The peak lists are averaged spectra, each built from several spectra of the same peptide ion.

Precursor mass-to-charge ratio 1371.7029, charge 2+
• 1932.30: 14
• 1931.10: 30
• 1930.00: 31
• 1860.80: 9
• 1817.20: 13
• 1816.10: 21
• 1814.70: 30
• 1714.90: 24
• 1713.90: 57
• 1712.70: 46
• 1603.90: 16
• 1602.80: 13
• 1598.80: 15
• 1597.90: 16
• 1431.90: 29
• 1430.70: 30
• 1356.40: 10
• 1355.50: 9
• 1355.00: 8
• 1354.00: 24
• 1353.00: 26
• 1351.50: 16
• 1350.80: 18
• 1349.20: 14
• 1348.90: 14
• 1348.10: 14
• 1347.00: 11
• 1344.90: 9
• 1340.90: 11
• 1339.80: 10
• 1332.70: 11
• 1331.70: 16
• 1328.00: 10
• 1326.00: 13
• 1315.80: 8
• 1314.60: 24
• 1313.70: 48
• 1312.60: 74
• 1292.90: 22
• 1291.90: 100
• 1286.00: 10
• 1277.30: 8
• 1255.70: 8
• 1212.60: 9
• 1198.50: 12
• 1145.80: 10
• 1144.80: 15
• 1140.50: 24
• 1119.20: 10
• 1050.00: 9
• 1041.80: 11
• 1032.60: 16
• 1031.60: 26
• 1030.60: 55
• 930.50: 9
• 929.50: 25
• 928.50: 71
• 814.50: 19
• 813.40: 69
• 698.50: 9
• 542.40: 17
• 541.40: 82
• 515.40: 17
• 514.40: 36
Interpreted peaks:
514.40 → b4
515.40 → b4 isotope
541.40 → y5
542.40 → y5 isotope
698.50 → b6
813.40 → b7
814.50 → b7 isotope
928.50 → b8
929.50 → b8 isotope
1030.60 → y9
1031.60 → y9 isotope
1140.50 → b10
1312.60 → b12
1313.70 → b12 isotope
1331.70 → y11
1332.70 → y11 isotope
1430.70 → y12
1597.90 → b14
1598.80 → b14 isotope
1602.80 → y14
1603.90 → y14 isotope
1712.70 → b15
1930.00 → y17
1931.10 → y17 isotope
What it could be: {"RIEDALDDLVGDVWDFNLDPIALK": "99%"}
Modifications: none | Molecular formula: C124H192N30O40 | Theoretical neutral mass: 2741.3912 Da | Share of listed intensity explained: 53% | Order not fixed by the main ion series: R1-D4, A5-L6, L9-V10, G11-D12, F16-D19, P20-K24

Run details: The sample originates from Rattus norvegicus. These are CID spectra. Fragments were measured at unit resolution, so match them within 0.5 m/z.